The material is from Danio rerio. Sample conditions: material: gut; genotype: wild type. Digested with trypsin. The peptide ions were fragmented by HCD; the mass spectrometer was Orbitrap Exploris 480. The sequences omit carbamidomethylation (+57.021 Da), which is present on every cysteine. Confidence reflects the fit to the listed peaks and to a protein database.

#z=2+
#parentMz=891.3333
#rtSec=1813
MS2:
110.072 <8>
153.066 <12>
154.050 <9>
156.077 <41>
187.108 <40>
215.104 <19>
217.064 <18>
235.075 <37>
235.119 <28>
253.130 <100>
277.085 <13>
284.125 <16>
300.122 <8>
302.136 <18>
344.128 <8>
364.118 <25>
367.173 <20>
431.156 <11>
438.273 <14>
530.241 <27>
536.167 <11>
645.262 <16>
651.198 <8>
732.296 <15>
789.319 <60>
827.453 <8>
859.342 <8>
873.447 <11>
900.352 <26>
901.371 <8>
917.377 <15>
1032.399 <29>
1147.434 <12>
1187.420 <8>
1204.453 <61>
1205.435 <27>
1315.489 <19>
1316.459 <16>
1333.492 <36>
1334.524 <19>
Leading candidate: DVSM[Oxidation]EGDDQGSDYNPH 99%
Calculated mass: 1780.6482 Da; Cleavages seen: 14 of 15; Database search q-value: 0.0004; Source protein: Protein O-GlcNAcase (ogal, A0AC58GU75); Protein positions: 288-303; Species: Danio rerio; Neutral mass: 1780.652 Da; Order taken from the database: D1-V2
Ions assigned: 253.130 (y2+), 1204.453 (y11+), 789.319 (y7+), 156.077 (y1+), 187.108 (a2+), 235.075 (int(SM[Oxidation])), 1333.492 (y12+), 1032.399 (y9+), 235.119 (y2-H2O+), 530.241 (y4+), 900.352 (y8-NH3+), 364.118 (int(SM[Oxidation]E)), 367.173 (y3+), 1315.489 (y12-H2O+), 215.104 (b2+), 302.136 (b3+), 217.064 (int(SM[Oxidation]-H2O)), 645.262 (y5+), 284.125 (b3-H2O+), 1316.459 (y12-NH3+), 917.377 (y8+), 732.296 (y6+), 277.085 (int(M[Oxidation]E)), 1147.434 (y10+), 431.156 (b4-H2O+), 1187.420 (y11-NH3+), 110.072 (imm. H)